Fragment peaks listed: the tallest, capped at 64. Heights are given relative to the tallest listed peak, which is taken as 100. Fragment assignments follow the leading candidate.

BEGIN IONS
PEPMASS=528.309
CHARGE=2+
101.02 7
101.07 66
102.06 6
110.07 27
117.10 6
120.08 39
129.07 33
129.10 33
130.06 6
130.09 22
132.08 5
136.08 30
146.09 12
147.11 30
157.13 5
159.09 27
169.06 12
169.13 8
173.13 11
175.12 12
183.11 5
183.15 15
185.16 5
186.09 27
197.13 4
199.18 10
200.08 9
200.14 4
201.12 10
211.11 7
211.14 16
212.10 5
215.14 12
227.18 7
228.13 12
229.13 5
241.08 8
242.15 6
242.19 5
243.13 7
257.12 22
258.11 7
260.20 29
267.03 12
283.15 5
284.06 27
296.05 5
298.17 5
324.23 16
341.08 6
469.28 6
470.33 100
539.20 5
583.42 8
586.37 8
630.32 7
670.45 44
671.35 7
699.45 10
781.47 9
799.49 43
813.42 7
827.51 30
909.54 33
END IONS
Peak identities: y4 at 470.33; a2 at 101.07; y6 at 670.45; y7 at 799.49; y1-H2O at 129.10; y8-H2O at 909.54; b2 at 129.07; y1 at 147.11; y2 at 260.20; internal GQ at 186.09; b3 at 257.12; y1-NH3 at 130.09; internal LP at 211.14; internal LPI at 324.23; internal LP-CO at 183.15; internal SL-CO at 173.13; internal SL at 201.12; internal IL-CO at 199.18; y5 at 583.42; internal IL at 227.18; internal QE at 258.11; immonium E at 102.06; internal SLP at 298.17; y2-H2O at 242.19; a3 at 229.13; internal SL-H2O at 183.11
Potential peptides:
1. AGQESLPILK: very strong
Calculated monoisotopic mass: 1054.6023 Da | Matched intensity: 59% | Backbone bonds with an ion: 7 of 9 | Protein match: Sodium/potassium-transporting ATPase subunit alpha (atp1a3a, Q6P271) | Protein positions: 435-444 | Order not shown by the fragments: A1-G2, P7-I8

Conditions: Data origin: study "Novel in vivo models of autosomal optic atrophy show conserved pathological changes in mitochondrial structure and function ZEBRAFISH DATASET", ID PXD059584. This sample is of Danio rerio origin. Sample conditions: material: larval heads. Enzymatic digestion was performed using trypsin. What were the spectra measured on? Q Exactive. Charge deconvolution was applied to those fragments whose charge was readable.